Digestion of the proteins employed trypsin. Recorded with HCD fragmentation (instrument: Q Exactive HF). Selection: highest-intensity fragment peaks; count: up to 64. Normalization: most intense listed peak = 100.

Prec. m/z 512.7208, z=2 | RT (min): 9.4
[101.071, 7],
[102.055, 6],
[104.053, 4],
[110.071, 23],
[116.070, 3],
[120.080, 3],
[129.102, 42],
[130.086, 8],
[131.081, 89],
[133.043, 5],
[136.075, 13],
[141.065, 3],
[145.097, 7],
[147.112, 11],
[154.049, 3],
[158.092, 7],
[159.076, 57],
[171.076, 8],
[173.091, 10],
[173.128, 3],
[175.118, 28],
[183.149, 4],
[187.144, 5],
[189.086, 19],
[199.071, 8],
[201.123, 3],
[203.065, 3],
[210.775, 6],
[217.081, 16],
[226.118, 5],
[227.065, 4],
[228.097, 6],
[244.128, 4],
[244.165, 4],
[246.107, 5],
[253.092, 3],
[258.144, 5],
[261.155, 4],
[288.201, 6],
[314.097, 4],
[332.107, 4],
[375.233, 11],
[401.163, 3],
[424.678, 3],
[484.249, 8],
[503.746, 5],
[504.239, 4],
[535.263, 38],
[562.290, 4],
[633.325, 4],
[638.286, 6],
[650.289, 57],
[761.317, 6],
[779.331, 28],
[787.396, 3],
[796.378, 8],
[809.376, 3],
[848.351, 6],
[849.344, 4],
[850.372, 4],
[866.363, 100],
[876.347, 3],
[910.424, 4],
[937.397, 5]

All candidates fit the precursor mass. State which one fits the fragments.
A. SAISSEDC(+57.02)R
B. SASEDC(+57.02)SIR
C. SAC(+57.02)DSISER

Which one? B, SASEDC(+57.02)SIR. The counts of b and y ions that match are 4 for A, 10 for B and 4 for C.

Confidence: high
Ion assignments: 866.363 y7+, 131.081 a2+, 650.289 y5+, 159.076 b2+, 535.263 y4+, 175.118 y1+, 779.331 y6+, 189.086 internal SE-CO, 217.081 internal SE, 375.233 y3+, 199.071 internal SE-H2O, 158.092 y1-NH3+, 761.317 y6-H2O+, 102.055 E immonium, 228.097 b3-H2O+, 848.351 y7-H2O+, 288.201 y2+, 937.397 y8+, 246.107 b3+, 133.043 C(cam) immonium, 314.097 internal SED-H2O, 332.107 internal SED, 849.344 y7-NH3+, 173.128 internal SI-CO, 201.123 internal SI, 141.065 b2-H2O+, 424.678 y7-H2O++